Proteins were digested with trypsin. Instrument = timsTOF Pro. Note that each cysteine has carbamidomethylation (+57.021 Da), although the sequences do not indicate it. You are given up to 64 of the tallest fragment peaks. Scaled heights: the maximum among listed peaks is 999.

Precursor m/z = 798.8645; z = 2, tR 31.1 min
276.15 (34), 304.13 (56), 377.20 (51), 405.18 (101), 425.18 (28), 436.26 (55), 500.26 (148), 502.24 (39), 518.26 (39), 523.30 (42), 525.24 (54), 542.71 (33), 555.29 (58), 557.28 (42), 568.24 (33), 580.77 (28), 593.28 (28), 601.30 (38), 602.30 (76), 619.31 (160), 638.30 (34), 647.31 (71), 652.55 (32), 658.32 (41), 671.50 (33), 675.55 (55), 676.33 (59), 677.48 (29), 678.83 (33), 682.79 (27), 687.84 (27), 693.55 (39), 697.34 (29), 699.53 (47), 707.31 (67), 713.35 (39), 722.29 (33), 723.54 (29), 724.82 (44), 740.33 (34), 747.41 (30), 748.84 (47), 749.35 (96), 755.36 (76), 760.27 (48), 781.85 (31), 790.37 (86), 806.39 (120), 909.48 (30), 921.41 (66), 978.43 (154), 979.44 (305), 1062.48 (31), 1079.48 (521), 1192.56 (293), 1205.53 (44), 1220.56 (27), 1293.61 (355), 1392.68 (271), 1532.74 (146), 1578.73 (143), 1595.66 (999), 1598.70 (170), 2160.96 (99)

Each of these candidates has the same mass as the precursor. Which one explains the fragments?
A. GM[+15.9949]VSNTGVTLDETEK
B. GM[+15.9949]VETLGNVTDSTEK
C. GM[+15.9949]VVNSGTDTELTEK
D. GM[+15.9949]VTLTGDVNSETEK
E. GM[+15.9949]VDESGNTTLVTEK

Option: D; peptide: GM[+15.9949]VTLTGDVNSETEK. The number of matched b and y ions is 7 for A, 7 for B, 8 for C, 17 for D and 7 for E.

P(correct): 99%
Identified fragments:
y10	1079.48
y12	1293.61
y11	1192.56
y13	1392.68
b6	619.31
y9	978.43
b5-H2O	500.26
y7	806.39
b4	405.18
p-NH3²⁺	790.37
y12²⁺	647.31
y6	707.31
y8	921.41
b7	676.33
b3	304.13
y3	377.20
b7-H2O	658.32
b5	518.26
b6-H2O	601.30
y2	276.15
y12-H2O²⁺	638.30
y5	593.28
y13-H2O²⁺	687.84